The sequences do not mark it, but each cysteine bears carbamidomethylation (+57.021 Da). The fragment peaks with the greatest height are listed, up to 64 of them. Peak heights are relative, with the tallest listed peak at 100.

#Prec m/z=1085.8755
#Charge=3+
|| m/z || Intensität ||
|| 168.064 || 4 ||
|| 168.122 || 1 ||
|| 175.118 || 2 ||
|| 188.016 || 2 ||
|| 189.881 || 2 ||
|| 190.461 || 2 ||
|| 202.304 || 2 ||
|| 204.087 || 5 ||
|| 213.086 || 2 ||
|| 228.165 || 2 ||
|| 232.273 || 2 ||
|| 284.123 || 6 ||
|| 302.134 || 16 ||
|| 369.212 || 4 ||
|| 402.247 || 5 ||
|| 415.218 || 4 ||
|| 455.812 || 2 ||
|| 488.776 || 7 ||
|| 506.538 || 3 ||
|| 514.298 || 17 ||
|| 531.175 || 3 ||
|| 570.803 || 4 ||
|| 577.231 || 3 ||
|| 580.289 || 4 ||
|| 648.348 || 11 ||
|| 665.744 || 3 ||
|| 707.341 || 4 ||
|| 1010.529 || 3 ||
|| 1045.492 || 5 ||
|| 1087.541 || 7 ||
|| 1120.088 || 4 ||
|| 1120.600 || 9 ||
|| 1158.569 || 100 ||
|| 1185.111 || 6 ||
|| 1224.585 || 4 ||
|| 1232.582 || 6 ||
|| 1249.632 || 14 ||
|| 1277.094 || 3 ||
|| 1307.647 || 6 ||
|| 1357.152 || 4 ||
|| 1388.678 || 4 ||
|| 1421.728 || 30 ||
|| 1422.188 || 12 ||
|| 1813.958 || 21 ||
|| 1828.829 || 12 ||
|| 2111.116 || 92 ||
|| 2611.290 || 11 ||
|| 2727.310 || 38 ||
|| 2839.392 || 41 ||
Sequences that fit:
1. ETAILDDEEQ(+0.98)PTVGGGPHLGVYPGHRPGLSR | 0.75
2. ETAILDDEEQPTVGGGPHLGVYPGHRPGLSR as its M+1 isotope | 0.10
The extra dalton could be deamidation or an isotope peak.
Protein match: Tensin-2 (TNS2, Q63HR2) | Residues: 560-590 | Organism: Homo sapiens | Measured neutral mass: 3254.605 Da
Annotated peaks under the best match: 175.118 (y1), 213.086 (b2-H2O), 284.123 (b3-H2O), 302.134 (b3), 415.218 (b4), 488.776 (y9 2+), 648.348 (y12 2+), 1120.600 (y22 2+), 1185.111 (y23 2+), 1249.632 (y24 2+), 1277.094 (b25-H2O 2+), 1813.958 (y18), 2111.116 (y21), 2727.310 (b26)

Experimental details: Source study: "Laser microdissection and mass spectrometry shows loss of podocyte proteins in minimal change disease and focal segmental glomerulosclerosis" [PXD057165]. The sample was prepared from Homo sapiens. The protein sample was treated with trypsin for digestion. The peptides were measured on Q Exactive.